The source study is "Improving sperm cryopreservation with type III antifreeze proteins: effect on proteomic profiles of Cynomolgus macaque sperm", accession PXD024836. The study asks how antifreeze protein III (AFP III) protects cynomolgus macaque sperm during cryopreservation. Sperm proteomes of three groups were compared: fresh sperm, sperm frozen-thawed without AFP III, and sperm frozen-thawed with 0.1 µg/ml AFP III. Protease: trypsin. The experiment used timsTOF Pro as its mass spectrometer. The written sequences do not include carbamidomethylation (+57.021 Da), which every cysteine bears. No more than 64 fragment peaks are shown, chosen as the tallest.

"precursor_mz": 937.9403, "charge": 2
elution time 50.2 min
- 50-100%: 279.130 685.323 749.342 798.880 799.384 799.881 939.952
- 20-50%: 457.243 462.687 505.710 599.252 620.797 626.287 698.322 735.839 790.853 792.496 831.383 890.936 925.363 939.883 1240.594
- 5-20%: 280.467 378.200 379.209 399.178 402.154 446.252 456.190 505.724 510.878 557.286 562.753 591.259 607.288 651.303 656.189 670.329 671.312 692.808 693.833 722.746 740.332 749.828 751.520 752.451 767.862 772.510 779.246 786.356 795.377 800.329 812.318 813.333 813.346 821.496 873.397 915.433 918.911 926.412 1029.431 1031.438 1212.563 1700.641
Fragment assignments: 279.130 [y2], 378.200 [y3], 399.178 [b3], 599.252 [b5], 698.322 [b6], 813.346 [b7], 1240.594 [b11], 620.797 [b11++], 685.323 [b12++], 749.342 [b13++], 798.880 [b14++], 562.753 [b10-NH3++], 670.329 [a6], 799.384 [b14++ iso1], 799.881 [b14++ iso2]
Assignment: NFHEAVDQSLVEQVPY - confident, 99%
Mods: none; Chemical formula: C84H123N21O28; Monoisotopic mass: 1873.8846 Da; Explained intensity: 42%; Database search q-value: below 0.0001; Specificity: one end was not made by the enzyme; Order not fixed by the main ion series: N1-H3, E4-A5, Q8-V11, P15-Y16